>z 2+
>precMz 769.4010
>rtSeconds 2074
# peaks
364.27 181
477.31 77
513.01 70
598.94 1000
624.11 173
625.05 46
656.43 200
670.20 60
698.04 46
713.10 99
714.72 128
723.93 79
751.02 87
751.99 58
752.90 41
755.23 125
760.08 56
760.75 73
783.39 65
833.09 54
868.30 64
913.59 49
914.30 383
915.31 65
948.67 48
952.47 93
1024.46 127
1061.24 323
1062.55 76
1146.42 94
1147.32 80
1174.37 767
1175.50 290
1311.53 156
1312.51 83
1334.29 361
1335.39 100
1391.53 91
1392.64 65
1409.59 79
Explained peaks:
  598.94 y10^2+
  1174.37 b10
  914.30 b8
  1334.29 b11
  1061.24 b9
  1175.50 b10 13C
  656.43 y11^2+
  364.27 y3
  624.11 y5
  1311.53 y11
  1024.46 y8
  755.23 y6
  1335.39 b11 13C
  713.10 y12^2+
  1146.42 a10
  1391.53 b12
  1312.51 y11 13C
  477.31 y4
  1392.64 b12 13C
  783.39 b7
  915.31 b8 13C
  868.30 y7
  670.20 b6
  625.05 y5 13C
Best hit: IIDGDRIMFIC[Carbamidomethyl]GK
Match confidence: confident
Molecular formula: C67H112N18O19S2
Theoretical neutral mass: 1536.7793 Da
Precursor error: +5.3 ppm
Matched intensity: 82%
Protein: Phosphoglucosamine mutase (glmM, A0A2T5INY0)
Organism: Trichococcus patagoniensis
Precursor neutral mass: 1536.787 Da

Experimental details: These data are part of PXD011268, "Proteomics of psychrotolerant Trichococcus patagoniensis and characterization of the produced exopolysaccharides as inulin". Species sampled: Trichococcus patagoniensis. Peptides were produced with trypsin as the protease. The measurements used LTQ Orbitrap as the mass spectrometer and CID for fragmentation. Fragment tolerance: 0.5 m/z.